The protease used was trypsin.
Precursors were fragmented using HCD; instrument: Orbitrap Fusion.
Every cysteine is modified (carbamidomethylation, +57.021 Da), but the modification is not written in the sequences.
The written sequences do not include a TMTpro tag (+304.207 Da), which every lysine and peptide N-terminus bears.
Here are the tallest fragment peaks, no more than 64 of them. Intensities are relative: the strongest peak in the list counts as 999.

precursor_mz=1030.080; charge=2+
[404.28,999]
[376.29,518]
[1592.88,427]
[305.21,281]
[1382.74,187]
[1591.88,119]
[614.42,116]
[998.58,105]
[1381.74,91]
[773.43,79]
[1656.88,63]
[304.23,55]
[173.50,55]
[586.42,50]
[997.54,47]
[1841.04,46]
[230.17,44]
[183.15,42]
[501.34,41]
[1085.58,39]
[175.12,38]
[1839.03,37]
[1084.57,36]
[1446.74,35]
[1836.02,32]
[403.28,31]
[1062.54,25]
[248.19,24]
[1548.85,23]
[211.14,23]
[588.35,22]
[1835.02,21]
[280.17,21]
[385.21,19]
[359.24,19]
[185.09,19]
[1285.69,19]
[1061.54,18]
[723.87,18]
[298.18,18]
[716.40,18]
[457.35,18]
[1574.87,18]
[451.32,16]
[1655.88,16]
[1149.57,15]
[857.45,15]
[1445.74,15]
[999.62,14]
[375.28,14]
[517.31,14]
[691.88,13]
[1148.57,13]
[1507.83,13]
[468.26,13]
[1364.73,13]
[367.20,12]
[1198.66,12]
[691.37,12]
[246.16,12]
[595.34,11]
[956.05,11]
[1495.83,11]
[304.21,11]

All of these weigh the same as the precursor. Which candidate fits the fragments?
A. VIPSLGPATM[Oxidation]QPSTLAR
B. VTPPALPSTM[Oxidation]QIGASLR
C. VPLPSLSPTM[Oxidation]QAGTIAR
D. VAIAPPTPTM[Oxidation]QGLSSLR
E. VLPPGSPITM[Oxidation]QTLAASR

C, peptide VPLPSLSPTM[Oxidation]QAGTIAR. Matches (b and y ions) = 7 for A, 3 for B, 13 for C, 3 for D and 6 for E.

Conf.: very strong
Annotation: 175.12 y1, 183.15 int(PL-CO), 185.09 int(PS), 211.14 int(PL), 246.16 y2, 280.17 int(LPS-H2O), 298.18 int(LPS), 305.21 intact tag, 359.24 y3, 376.29 a1, 385.21 int(PSLS), 404.28 b1, 501.34 b2, 517.31 y5, 586.42 a3, 588.35 y6, 595.34 int(PLPSLS), 614.42 b3, 716.40 y7, 997.54 y10-CH4SO, 1061.54 y10, 1084.57 y11-CH4SO, 1085.58 y11-CH4SO M+1, 1148.57 y11, 1149.57 y11 M+1, 1381.74 y14-CH4SO, 1445.74 y14, 1591.88 y16-CH4SO, 1655.88 y16